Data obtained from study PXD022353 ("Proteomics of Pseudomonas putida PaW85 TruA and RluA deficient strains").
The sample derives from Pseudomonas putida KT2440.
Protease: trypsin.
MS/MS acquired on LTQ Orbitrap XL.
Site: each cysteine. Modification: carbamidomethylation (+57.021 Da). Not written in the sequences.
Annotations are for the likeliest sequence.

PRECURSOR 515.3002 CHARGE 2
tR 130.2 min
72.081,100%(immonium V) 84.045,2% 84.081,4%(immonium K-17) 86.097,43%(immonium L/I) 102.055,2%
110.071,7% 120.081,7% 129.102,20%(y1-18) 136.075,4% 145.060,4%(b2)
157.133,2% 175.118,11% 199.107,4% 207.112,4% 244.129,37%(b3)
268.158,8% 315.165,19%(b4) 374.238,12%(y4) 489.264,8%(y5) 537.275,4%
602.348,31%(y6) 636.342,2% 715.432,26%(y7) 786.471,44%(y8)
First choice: SGVAILDGGLK
Est. probability: 0.99
Calculated monoisotopic mass: 1028.5866 Da | Error: -0.7 ppm | Backbone bonds with an ion: 6 of 10 | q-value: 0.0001 | Protein match: 3-mercaptopyruvate sulfurtransferase (sseA, Q88CR2) | Position in protein: 117-127 | Organism: Pseudomonas putida | Order taken from the database: S1-G2, G8-K11